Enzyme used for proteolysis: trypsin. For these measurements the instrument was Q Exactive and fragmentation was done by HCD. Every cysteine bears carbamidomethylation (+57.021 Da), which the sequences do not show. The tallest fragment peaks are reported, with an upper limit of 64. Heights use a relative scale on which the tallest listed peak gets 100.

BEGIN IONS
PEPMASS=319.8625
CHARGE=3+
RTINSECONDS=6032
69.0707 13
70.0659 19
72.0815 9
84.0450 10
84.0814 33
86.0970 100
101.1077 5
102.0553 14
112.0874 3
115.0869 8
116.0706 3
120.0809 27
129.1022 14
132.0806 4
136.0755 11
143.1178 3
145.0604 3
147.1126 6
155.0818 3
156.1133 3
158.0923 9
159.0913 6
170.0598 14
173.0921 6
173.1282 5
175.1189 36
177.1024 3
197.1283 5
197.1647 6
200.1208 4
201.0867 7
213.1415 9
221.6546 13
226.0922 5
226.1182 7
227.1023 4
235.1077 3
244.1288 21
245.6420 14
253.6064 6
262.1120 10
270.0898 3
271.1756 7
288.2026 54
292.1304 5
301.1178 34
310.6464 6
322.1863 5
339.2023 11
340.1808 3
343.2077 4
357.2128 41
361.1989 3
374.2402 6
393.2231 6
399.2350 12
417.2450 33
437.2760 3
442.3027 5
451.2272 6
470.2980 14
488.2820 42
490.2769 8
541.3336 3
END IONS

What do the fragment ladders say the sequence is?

Charge 3+ and m/z 319.8625 put the neutral mass of the precursor at 956.566 Da.

y series, reading in from the C-terminus, initial value water plus a proton (19.018):
y1 175.1189: +156.1011 = R
y2 288.2026: +113.0837 = L/I
y3 417.2450: +129.0424 = E
y4 488.2820: +71.0370 = A
From the end of the y ladder to the whole peptide (MH+): 469.29 = unidentified residues

From a start of one proton (1.007), the b ions read from the N-terminal end:
b2 244.1288: +243.1215 = possibly D + K, or R + S (order not shown)
b3 357.2128: +113.0840 = L/I
b4 470.2980: +113.0852 = L/I
b5 541.3336: +71.0356 = A
From the last b ion to the whole peptide (MH+, less water): 398.23 = unidentified residues

That gives {243.1215}LLAELR; these steps do not settle the rest. L = Leu or Ile.

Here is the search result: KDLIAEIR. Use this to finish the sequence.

- KD: calculated 243.122, observed 243.1215
Calculated mass 956.565 Da; observed 956.566 Da.

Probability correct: 0.99
Peak labels:
* 84.0450 = E-H2O immonium
* 84.0814 = K-NH3 immonium
* 86.0970 = L/I immonium
* 101.1077 = a1
* 102.0553 = E immonium
* 112.0874 = R-NH3 immonium
* 158.0923 = y1-NH3
* 173.0921 = int. AE-CO
* 175.1189 = y1
* 200.1208 = y3-H2O 2+
* 201.0867 = int. AE
* 226.1182 = b2-H2O
* 227.1023 = b2-NH3
* 244.1288 = b2
* 288.2026 = y2
* 339.2023 = b3-H2O
* 357.2128 = b3
* 399.2350 = y3-H2O
* 417.2450 = y3
* 442.3027 = a4
* 470.2980 = b4
* 488.2820 = y4
* 541.3336 = b5